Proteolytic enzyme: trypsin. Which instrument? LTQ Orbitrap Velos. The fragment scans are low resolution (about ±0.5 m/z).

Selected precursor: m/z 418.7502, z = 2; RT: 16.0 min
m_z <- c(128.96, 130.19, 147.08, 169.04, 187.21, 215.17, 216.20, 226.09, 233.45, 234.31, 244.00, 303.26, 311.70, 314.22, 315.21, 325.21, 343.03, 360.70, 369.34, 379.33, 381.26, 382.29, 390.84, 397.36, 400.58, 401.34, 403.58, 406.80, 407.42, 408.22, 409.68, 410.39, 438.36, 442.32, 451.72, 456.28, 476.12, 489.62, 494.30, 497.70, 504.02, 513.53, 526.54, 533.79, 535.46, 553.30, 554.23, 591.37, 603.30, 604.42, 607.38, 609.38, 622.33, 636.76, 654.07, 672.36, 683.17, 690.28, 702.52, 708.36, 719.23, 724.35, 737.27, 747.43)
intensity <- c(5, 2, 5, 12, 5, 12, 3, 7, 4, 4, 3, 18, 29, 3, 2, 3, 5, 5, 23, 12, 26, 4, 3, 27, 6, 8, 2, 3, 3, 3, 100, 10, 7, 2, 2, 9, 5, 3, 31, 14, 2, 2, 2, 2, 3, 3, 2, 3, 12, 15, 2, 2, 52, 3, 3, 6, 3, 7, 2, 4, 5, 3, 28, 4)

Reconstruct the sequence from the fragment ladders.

The precursor is at m/z 418.7502, its charge is 2+, and its neutral mass is 835.486 Da.

The y series goes from the C-terminus, and its starting value is water plus a proton (19.018):
y1 147.08: +128.06 = K/Q
y2 234.31: +87.23 = S
y3 381.26: +146.95 = F
y4 494.30: +113.04 = L/I
y5 622.33: +128.03 = K/Q
y6 737.27: +114.94 = D
Delta (MH+ - last y): 99.22 = V

We read the b series from the N-terminus, starting from a proton (1.007):
b2 215.17: +214.16 = a mass that would fit D + V, or L/I + T
b3 343.03: +127.86 = K/Q
b4 456.28: +113.25 = L/I
b5 603.30: +147.02 = F
b6 690.28: +86.98 = S
Delta (MH+ - H2O - last b): 128.20 = K/Q

The assignment is VDKIFSK, and calculation gives its mass as 835.480 Da. Caveat: nothing in these steps tells L from I or K from Q.

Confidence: 99%
Fragment ions: y1 = 147.08, y2 = 234.31, y3 = 381.26, y4 = 494.30, y5 = 622.33, y5^2 = 311.70, y6 = 737.27, y6^2 = 369.34, b2 = 215.17, b3 = 343.03, b4 = 456.28, b5 = 603.30, b6 = 690.28, y5-H2O = 604.42, b3-H2O = 325.21, b4-H2O = 438.36, b6-H2O = 672.36, a2 = 187.21, parent-H2O^2 = 409.68, y3 iso1 = 382.29